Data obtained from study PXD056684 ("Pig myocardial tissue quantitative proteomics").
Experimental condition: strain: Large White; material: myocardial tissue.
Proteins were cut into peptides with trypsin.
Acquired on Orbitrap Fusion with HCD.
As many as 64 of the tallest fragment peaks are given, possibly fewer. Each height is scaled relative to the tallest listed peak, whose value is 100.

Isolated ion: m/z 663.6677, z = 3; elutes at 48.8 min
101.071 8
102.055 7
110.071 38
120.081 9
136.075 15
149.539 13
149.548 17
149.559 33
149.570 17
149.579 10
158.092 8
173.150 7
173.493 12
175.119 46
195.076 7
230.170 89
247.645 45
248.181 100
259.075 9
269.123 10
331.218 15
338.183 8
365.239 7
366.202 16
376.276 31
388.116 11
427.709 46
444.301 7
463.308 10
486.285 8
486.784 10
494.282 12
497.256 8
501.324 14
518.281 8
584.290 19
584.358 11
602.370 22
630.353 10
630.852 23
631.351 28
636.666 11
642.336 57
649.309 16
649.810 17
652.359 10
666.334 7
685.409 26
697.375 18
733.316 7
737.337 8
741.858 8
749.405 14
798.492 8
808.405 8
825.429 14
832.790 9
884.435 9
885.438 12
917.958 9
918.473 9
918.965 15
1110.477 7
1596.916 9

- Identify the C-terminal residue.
  R, arginine.

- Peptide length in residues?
  Its length is 16 residues.

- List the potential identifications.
  [+229.1629]-TLGTM[+15.9949]IASDTSGDYRR, very high

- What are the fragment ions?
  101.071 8 ?
102.055 7 ?
110.071 38 ?
120.081 9 ?
136.075 15 imm. Y
149.539 13 ?
149.548 17 ?
149.559 33 ?
149.570 17 ?
149.579 10 ?
158.092 8 y1-NH3+
173.150 7 ?
173.493 12 ?
175.119 46 y1+
195.076 7 ?
230.170 89 intact tag
247.645 45 y3++
248.181 100 ?
259.075 9 ?
269.123 10 ?
331.218 15 b1+
338.183 8 ?
365.239 7 ?
366.202 16 ?
376.276 31 ?
388.116 11 ?
427.709 46 y7++
444.301 7 b2+
463.308 10 ?
486.285 8 ?
486.784 10 ?
494.282 12 y3+
497.256 8 ?
501.324 14 b3+
518.281 8 ?
584.290 19 ?
584.358 11 b4-H2O+
602.370 22 b4+
630.353 10 ?
630.852 23 ?
631.351 28 ?
636.666 11 ?
642.336 57 prec-CH4SO+++
649.309 16 y5-NH3+
649.810 17 ?
652.359 10 ?
666.334 7 y5+
685.409 26 b5-CH4SO+
697.375 18 ?
733.316 7 ?
737.337 8 ?
741.858 8 ?
749.405 14 b5+
798.492 8 b6-CH4SO+
808.405 8 ?
825.429 14 ?
832.790 9 ?
884.435 9 ?
885.438 12 ?
917.958 9 ?
918.473 9 ?
918.965 15 ?
1110.477 7 y10-NH3+
1596.916 9 ?

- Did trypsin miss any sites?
  1 left uncut: after R15.

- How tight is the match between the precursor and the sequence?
  The theoretical m/z is 663.6685, which gives an error of -1.2 ppm.

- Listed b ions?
  b1, b2, b3, b4 and b5.

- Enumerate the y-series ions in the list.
  y1, y3, y5 and y7.